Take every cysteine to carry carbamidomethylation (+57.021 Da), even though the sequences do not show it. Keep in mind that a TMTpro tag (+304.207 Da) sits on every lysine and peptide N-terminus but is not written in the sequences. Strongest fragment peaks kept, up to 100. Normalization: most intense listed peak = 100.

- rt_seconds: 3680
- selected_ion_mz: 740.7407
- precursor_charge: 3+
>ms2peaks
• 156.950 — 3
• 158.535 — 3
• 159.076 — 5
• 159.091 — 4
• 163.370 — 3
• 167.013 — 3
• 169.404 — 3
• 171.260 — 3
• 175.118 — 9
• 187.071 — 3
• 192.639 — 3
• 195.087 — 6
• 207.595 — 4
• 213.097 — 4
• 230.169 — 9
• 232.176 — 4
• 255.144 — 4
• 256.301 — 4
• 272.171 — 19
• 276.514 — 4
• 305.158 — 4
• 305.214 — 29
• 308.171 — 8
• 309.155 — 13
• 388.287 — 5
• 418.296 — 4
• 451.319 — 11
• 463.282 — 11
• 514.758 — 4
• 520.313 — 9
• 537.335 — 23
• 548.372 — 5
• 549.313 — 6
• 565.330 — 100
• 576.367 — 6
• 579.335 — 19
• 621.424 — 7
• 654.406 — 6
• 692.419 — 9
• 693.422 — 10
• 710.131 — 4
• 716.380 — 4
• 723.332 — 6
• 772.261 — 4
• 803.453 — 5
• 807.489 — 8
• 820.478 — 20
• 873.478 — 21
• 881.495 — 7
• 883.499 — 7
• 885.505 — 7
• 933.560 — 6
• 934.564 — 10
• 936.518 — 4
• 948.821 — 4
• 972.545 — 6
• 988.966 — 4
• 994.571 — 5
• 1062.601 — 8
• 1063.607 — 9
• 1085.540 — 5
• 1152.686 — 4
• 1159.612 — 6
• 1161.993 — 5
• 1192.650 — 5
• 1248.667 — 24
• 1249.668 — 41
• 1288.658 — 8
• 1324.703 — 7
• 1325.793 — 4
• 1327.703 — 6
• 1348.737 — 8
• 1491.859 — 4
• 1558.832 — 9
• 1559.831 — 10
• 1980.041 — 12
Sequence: PYPPNVGEEIQIGHIPR - 0.99
PTMs: only the fixed ones
Elemental formula: C95[13C]7H159N25[15N]2O28
Mass error: -0.9 ppm
Intensity explained: 53%
Bond coverage: 11 of 16
Protein: Fibronectin (FN1, P02751)
Position in protein: 2166-2182
Species: Homo sapiens
Precursor neutral mass: 2219.200 Da
Order taken from the database: P1-Y2, P4-N5, G7-E8, G13-I15
What each peak is: 159.076 [int(GE-CO)], 175.118 [y1+], 187.071 [int(GE)], 195.087 [int(GH)], 255.144 [y2-NH3+], 272.171 [y2+], 305.214 [whole tag], 308.171 [int(IGH)], 309.155 [int(PPN)], 537.335 [a2+], 565.330 [b2+], 579.335 [y5+], 692.419 [y6+], 803.453 [y7-NH3+], 820.478 [y7+], 873.478 [b5+], 933.560 [y8+], 972.545 [b6+], 1062.601 [y9+], 1063.607 [y9+ isotope], 1248.667 [y11+], 1558.832 [y14+], 1559.831 [y14+ isotope]

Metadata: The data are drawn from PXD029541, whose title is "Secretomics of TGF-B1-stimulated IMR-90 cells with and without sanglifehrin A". Derived from Homo sapiens. The sample: strain: IMR-90; material: lung fibroblast culture supernatant (secretome); method: TMT multiplexed, Orbitrap Fusion Lumos; extract: tryptic peptides. The enzyme used for digestion was trypsin.